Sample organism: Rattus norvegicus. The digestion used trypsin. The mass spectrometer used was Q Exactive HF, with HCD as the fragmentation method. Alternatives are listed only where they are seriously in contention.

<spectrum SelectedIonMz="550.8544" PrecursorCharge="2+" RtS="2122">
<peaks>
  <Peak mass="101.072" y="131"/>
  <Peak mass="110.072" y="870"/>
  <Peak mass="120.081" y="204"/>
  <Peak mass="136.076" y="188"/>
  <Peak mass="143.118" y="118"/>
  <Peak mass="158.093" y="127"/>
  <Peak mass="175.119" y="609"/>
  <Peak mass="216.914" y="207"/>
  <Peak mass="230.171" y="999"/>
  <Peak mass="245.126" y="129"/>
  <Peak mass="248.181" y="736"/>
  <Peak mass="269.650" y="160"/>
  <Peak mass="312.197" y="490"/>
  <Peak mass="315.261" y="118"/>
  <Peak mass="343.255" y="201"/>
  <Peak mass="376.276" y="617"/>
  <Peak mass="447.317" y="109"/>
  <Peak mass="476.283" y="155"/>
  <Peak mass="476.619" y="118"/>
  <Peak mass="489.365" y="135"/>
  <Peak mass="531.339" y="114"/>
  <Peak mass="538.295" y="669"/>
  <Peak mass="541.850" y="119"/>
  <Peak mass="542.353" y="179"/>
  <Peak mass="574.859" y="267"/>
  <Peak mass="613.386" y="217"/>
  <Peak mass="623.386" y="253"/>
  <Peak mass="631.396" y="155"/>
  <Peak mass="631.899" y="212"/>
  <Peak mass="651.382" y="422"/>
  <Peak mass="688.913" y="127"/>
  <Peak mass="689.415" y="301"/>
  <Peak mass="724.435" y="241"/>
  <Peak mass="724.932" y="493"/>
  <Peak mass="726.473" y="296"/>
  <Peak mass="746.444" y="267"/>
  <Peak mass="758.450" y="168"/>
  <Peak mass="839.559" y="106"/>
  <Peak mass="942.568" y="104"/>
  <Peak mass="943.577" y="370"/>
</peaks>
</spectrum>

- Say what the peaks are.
  175.119	y1+
758.450	y7+
343.255	b1+
542.353	b3+
613.386	b4+
726.473	b5+
839.559	b6+
158.093	y1-NH3+
245.126	y2-NH3+
315.261	a1+
541.850	p-H2O++
101.072	imm. Q
230.171	tag ion

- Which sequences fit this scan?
  1. [+229.1629]-LQAALISR (prob. 0.99)